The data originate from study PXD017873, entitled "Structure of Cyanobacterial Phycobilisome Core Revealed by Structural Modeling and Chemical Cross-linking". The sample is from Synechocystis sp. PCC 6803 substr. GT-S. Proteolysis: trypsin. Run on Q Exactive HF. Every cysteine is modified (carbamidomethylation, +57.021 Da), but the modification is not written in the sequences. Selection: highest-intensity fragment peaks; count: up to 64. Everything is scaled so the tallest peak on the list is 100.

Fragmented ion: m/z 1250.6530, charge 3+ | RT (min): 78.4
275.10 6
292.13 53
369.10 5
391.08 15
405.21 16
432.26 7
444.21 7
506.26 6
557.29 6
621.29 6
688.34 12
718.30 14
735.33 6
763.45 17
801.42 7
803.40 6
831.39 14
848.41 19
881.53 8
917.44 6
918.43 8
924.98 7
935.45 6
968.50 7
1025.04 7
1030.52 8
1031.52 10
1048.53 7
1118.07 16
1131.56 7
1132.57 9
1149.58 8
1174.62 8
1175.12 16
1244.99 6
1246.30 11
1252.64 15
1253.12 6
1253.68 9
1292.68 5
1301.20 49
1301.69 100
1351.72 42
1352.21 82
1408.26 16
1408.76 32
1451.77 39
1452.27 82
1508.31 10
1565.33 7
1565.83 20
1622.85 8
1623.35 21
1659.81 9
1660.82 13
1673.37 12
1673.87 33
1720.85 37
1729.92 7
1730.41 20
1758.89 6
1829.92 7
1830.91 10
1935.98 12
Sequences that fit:
#1 YQLTDNLSITPGVIWISKPEQTTNATDAFIGTVR - 99%
Mods: none; Monoisotopic mass: 3748.9312 Da; Precursor error: +1.6 ppm; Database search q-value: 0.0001; Protein: Slr1841 protein (slr1841, P73409); Taxon: Synechocystis sp.; Neutral mass: 3748.937 Da; Residues whose order the peaks leave open: Y1-Q2, P11-V13, P19-D27, A28-I30, G31-R34
Explained peaks: y24++ M+1 at 1301.69; y25++ M+1 at 1352.21; y27++ M+1 at 1452.27; b2 at 292.13; y24++ at 1301.20; y25++ at 1351.72; y27++ at 1451.77; y16 at 1720.85; y31++ M+1 at 1673.87; y26++ M+1 at 1408.76; y30++ M+1 at 1623.35; y32++ M+1 at 1730.41; y29++ M+1 at 1565.83; b7 at 848.41; y7 at 763.45; y26++ at 1408.26; y20++ at 1118.07; y21++ M+1 at 1175.12; b3 at 405.21; b6-NH3 at 718.30; b7-NH3 at 831.39; y31++ at 1673.37; y18 at 1935.98; y28++ at 1508.31; b9-H2O M+1 at 1031.52; b10-H2O M+1 at 1132.57; y21++ at 1174.62; b10 at 1149.58; y30++ at 1622.85; b9-H2O at 1030.52; y18++ at 968.50; internal LTDN at 444.21; y29++ at 1565.33; y4 at 432.26; b10-H2O at 1131.56; b9 at 1048.53; y17++ at 924.98; y19++ at 1025.04; y32++ at 1729.92; b8-H2O at 917.44; b4 at 506.26; b2-NH3 at 275.10; b8 at 935.45; y15-H2O++ at 803.40; b6 at 735.33; b5 at 621.29; y24-NH3++ at 1292.68